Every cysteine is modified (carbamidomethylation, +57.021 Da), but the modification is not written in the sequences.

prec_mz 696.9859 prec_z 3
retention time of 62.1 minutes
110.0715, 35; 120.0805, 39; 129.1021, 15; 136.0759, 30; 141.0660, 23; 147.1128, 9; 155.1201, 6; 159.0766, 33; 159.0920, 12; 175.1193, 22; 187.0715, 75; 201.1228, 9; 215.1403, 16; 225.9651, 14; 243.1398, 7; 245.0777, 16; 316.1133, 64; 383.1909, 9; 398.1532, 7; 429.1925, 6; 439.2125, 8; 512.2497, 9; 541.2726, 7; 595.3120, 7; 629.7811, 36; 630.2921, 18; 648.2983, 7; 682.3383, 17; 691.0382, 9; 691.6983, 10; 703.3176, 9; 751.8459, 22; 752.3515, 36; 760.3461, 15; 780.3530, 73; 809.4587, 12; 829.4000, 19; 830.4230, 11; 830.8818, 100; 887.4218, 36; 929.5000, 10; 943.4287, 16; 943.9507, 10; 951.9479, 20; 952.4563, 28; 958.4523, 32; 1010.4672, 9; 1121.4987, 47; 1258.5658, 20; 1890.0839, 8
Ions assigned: y1 = 175.1193 | y5 = 682.3383 | y6 = 829.4000 | y7 = 958.4523 | y8 = 1121.4987 | y9 = 1258.5658 | y9++ = 629.7811 | y10++ = 703.3176 | y11++ = 751.8459 | y12++ = 780.3530 | y13++ = 830.8818 | y14++ = 887.4218 | y15++ = 951.9479 | b2 = 187.0715 | b3 = 316.1133 | b4 = 429.1925 | y15-NH3++ = 943.4287 | a2 = 159.0766 | int. LT = 215.1403 | int. DE = 245.0777 | int. GPFH = 439.2125 | immonium H = 110.0715 | immonium F = 120.0805 | immonium Y = 136.0759 | immonium W = 159.0920 | y11++ M+1 = 752.3515 | y15++ M+1 = 952.4563
Sequence: ADELTGPFHYEFSYWAR
Match confidence: 0.99
Next best: none close
Molecular formula: C99H129N23O28 | Mass error: -0.9 ppm | Share of listed intensity explained: 78% | Bonds covered: 12 of 16 | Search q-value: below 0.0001 | Precursor neutral mass: 2087.936 Da | Stretches of unproven order: A1-D2, S13-A16

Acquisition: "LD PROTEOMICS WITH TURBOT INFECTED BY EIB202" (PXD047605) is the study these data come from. The sample derives from Scophthalmus maximus. Recorded for this sample: material: liver lipid droplets; time: 48 hours post-injection; treatment: PBS injection (control). The proteins had been digested by trypsin. Spectra were recorded on Q Exactive HF using HCD fragmentation.